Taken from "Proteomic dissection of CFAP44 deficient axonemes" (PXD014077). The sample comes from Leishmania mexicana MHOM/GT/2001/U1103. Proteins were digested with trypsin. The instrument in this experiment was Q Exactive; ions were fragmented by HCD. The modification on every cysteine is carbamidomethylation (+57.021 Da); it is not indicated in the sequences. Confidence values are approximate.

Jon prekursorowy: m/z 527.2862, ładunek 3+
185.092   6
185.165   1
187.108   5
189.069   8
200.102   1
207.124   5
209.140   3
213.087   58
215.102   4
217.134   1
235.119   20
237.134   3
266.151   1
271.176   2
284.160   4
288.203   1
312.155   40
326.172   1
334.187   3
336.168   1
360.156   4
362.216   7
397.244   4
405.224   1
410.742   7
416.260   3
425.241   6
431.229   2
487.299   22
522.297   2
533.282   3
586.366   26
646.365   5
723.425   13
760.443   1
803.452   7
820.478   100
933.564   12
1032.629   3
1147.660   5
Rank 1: GMFPDVLPHVAQLR (very high)
Modified residues: none; Formula: C72H114N20O18S; Monoisotopic mass: 1578.8341 Da; Error: +1.7 ppm; Cleavages seen: 10 of 13; Protein match: Uncharacterized protein (LMXM_28_2890, E9B0B1); Location: 215-228; Species: Leishmania mexicana; Measured neutral mass: 1578.837 Da
Ion assignments: 288.203 y2; 416.260 y3; 487.299 y4; 586.366 y5; 723.425 y6; 362.216 y6++; 820.478 y7; 410.742 y7++; 933.564 y8; 1032.629 y9; 1147.660 y10; 189.069 b2; 271.176 y2-NH3; 803.452 y7-NH3; 185.092 internal PD-CO; 187.108 internal DV-CO; 200.102 internal AQ; 207.124 internal PH-CO; 209.140 internal HV-CO; 213.087 internal PD; 215.102 internal DV; 235.119 internal PH; 237.134 internal HV; 312.155 internal PDV; 334.187 internal PHV; 360.156 internal FPD; 405.224 internal PHVA; 425.241 internal PDVL; 533.282 internal PHVAQ; 646.365 internal PHVAQL